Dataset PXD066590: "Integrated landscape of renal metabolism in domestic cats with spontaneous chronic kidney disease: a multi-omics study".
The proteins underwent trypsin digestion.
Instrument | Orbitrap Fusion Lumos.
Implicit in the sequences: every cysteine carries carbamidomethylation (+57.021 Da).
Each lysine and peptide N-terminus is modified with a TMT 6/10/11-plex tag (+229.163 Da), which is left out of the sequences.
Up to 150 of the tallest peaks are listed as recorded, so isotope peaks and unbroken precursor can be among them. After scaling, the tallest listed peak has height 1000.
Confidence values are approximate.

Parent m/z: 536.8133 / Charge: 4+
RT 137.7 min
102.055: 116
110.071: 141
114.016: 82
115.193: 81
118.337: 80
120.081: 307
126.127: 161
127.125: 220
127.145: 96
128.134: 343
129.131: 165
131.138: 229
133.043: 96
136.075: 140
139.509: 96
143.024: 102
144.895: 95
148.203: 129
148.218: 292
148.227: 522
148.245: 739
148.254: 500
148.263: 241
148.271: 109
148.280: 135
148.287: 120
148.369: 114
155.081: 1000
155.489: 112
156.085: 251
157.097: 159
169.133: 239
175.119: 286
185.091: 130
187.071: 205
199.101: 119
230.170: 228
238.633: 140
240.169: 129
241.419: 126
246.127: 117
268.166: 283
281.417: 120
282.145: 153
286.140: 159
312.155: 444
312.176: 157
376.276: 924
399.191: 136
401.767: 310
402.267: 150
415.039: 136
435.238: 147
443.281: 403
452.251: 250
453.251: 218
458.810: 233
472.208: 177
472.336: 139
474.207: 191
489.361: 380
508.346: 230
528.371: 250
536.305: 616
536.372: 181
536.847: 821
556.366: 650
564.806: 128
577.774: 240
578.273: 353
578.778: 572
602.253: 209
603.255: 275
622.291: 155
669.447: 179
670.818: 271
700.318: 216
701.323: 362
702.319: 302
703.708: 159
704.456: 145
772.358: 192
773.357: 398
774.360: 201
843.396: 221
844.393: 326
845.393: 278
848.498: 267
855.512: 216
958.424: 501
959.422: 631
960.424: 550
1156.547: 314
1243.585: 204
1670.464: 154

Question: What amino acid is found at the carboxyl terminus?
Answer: Lysine, written K.

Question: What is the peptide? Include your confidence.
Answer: VNIIGEVVDQGSTNLK
Probability correct: 99%

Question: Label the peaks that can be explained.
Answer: 376.28 y1; 489.36 y2; 704.46 y4; 848.50 y6; 443.28 b2; 556.37 b3; 669.45 b4; 855.51 b6; 472.34 y2-NH3; 528.37 a3; 102.06 E immonium; 230.17 tag ion; 126.13 tag reporter; 127.13 tag reporter; 128.13 tag reporter; 129.13 tag reporter; 131.14 tag reporter

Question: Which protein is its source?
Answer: Class II aldolase/adducin N-terminal domain-containing protein (ADD3, A0ABI7W459), residues 192 to 207.